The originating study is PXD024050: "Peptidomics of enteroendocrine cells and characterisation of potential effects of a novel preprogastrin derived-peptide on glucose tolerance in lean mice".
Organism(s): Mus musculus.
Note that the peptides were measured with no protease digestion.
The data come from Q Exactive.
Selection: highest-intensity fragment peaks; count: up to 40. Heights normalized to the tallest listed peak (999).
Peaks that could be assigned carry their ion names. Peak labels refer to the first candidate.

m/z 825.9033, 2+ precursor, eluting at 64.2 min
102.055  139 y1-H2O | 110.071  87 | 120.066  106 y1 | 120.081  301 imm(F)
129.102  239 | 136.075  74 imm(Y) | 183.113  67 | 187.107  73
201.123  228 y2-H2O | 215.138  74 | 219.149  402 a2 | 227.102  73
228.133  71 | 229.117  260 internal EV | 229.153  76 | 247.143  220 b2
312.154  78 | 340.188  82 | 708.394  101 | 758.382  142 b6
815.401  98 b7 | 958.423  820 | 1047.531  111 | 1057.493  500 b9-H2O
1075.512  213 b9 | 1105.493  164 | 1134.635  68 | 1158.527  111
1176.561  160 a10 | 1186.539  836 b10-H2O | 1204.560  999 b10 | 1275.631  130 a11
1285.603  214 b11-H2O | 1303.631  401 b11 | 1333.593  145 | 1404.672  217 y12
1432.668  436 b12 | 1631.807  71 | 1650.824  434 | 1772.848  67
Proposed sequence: FVPREEGPYEVEVT [almost certain]
Modifications: none
Molecular formula: C75H111N17O25
Theoretical neutral mass: 1649.7937 Da
Precursor mass error: -1.0 ppm
Cleavages seen: 8 of 13
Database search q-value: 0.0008
Organism: Mus musculus
Neutral mass: 1649.792 Da
Order taken from the database: F1-V2, P3-E6, P8-Y9